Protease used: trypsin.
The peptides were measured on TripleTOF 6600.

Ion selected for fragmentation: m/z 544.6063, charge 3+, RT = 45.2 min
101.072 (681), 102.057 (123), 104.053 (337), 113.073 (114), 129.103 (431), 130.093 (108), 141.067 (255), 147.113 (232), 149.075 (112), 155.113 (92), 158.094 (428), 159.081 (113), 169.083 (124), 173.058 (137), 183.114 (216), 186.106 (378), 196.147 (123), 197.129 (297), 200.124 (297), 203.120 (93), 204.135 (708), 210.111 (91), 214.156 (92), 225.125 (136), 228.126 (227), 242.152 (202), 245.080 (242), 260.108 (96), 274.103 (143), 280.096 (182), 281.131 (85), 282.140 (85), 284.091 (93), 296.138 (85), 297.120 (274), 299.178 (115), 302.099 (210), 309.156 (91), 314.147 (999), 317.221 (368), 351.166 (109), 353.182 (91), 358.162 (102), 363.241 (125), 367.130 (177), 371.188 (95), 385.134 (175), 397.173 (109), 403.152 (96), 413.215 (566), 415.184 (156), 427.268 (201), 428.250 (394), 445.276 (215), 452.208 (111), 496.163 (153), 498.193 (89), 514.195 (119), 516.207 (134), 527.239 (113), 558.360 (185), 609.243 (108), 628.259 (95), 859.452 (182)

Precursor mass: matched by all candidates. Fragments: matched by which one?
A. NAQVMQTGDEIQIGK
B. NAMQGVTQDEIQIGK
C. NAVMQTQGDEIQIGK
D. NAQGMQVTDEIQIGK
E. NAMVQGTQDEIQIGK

Result: A, NAQVMQTGDEIQIGK. The counts of b and y ions that match are 8 for A, 5 for B, 6 for C, 6 for D and 5 for E.

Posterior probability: 0.99
Peak annotations: 147.113: y1+ | 204.135: y2+ | 317.221: y3+ | 445.276: y4+ | 558.360: y5+ | 859.452: y8+ | 314.147: b3+ | 413.215: b4+ | 129.103: y1-H2O+ | 427.268: y4-H2O+ | 428.250: y4-NH3+ | 296.138: b3-H2O+ | 297.120: b3-NH3+ | 158.094: a2+ | 274.103: internal-TGD | 284.091: internal-GDE-H2O | 302.099: internal-GDE | 358.162: internal-DEI | 415.184: internal-GDEI | 101.072: Q immonium | 104.053: M immonium